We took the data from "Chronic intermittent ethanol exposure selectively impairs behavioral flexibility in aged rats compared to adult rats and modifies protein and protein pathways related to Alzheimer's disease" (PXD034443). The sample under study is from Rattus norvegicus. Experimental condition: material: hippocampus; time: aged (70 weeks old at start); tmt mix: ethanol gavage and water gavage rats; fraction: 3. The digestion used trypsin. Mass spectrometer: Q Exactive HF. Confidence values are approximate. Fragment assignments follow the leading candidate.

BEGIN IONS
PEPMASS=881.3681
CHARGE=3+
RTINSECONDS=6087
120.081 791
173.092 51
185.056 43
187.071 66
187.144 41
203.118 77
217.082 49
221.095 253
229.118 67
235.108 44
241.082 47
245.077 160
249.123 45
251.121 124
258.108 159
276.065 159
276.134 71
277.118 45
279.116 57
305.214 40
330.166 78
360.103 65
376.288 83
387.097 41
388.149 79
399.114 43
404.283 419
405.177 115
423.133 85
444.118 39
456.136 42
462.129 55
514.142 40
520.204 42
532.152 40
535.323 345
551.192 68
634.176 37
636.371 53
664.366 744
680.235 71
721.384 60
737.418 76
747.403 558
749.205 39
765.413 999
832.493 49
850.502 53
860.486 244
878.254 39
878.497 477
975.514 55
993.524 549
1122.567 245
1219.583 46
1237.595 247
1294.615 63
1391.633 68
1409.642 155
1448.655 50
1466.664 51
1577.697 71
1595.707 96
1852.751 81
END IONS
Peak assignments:
y2 221.095
b1 404.283
b2 535.323
b3 664.366
b4 765.413
b5 878.497
b6 993.524
b7 1122.567
b8 1237.595
b9 1294.615
b10 1409.642
b11 1466.664
b12 1595.707
b4-H2O 747.403
b5-H2O 860.486
b6-H2O 975.514
b8-H2O 1219.583
b10-H2O 1391.633
b11-H2O 1448.655
b12-H2O 1577.697
b14-H2O 1852.751
a1 376.288
a3 636.371
a4 737.418
a5 850.502
int. GE 187.071
int. DE-CO 217.082
int. LD 229.118
int. DE 245.077
int. EF-CO 249.123
int. FM-CO 251.121
int. QE 258.108
int. C(cam)D 276.065
int. FQ 276.134
int. EF 277.118
int. FM 279.116
int. TLD 330.166
int. DED 360.103
int. FQE 405.177
int. C(cam)DF 423.133
int. DGEC(cam) 462.129
int. DFQE 520.204
int. C(cam)DFQ 551.192
imm F 120.081
cleaved tag 305.214
Putative peptide: (tmtpro)-VMETLDEDGDGEC(cam)DFQEFMA, 99%
PTMs: a TMTpro tag on the N-terminus and carbamidomethylation on C13 | Calculated mass: 2641.0831 Da | Precursor mass error: -0.2 ppm | Share of listed intensity explained: 90% | Bond coverage: 13 of 19 | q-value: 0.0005 | Protein's organism: Rattus norvegicus | Measured neutral mass: 2641.082 Da